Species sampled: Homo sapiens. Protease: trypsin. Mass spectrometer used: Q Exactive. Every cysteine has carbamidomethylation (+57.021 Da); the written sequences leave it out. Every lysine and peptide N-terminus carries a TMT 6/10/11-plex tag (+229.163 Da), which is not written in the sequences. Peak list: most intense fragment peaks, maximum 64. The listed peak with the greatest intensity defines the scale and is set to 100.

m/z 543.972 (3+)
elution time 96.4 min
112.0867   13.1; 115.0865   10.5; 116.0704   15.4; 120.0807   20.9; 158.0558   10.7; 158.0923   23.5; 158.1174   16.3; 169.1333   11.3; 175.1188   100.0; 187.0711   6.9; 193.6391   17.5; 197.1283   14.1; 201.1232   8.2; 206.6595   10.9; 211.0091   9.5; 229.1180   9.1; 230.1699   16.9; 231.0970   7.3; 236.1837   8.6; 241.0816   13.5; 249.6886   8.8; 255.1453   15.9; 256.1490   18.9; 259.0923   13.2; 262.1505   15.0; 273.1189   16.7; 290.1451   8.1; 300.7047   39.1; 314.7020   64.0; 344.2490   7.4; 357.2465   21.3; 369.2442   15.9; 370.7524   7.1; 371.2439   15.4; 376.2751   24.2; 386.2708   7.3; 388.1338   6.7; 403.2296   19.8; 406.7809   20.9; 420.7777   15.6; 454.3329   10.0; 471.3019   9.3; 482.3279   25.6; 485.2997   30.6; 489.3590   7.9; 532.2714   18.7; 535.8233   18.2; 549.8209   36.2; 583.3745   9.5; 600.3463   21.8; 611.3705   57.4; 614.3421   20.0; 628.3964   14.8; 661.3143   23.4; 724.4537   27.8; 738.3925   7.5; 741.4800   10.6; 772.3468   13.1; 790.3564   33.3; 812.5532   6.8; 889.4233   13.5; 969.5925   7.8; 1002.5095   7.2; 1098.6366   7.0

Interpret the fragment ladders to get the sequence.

The precursor sits at m/z 543.972 with charge 3+, so the neutral mass is 1628.894 Da.

The y ions, taken from the C-terminus, build up from water plus a proton (19.018):
y1 175.1188: +156.1010 = R
y2 290.1451: +115.0263 = D
y3 403.2296: +113.0845 = L/I
y4 532.2714: +129.0418 = E
y5 661.3143: +129.0429 = E
y6 790.3564: +129.0421 = E
y7 889.4233: +99.0669 = V
y8 1002.5095: +113.0862 = L/I
Subtracting the last y ion from MH+: 627.39 = an unresolved gap

b ladder, read from the N-terminal end, beginning with a proton (1.007):
b1 386.2708: +385.2635 = R with the terminal +229.16
b3 628.3964: +242.1256 = tentatively E + L/I, order unknown
b4 741.4800: +113.0836 = L/I
b6 969.5925: +228.1125 = tentatively D + L/I, or E + V, or M + P, order unknown
b7 1098.6366: +129.0441 = E

Sequence with mass gaps: R[gap 242.1256]LVEEELDR. Leu and Ile weigh the same, so both are written L.

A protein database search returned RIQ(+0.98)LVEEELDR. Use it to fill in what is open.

242.1256 = IQ(+0.98) (calculated 242.127)
Whole peptide: calculated 1628.894 Da, measured 1628.894.

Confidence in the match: strong, 95%
Ions assigned: R-NH3 immonium 112.0867; y1-NH3 158.0923; y1 175.1188; b1²⁺ 193.6391; int(VE-CO) 201.1232; int(VE) 229.1180; whole tag 230.1699; int(EE-CO) 231.0970; int(EE-H2O) 241.0816; int(EE) 259.0923; y2-NH3 273.1189; y2 290.1451; b3²⁺ 314.7020; b4²⁺ 371.2439; b1 386.2708; int(EEE) 388.1338; y3 403.2296; b5²⁺ 420.7777; b2-NH3 482.3279; b6²⁺ 485.2997; y4 532.2714; b7²⁺ 549.8209; b3-NH3 611.3705; b8²⁺ 614.3421; b3 628.3964; y5 661.3143; b4-NH3 724.4537; b4 741.4800; y6-H2O 772.3468; y6 790.3564; y7 889.4233; b6 969.5925; y8 1002.5095; b7 1098.6366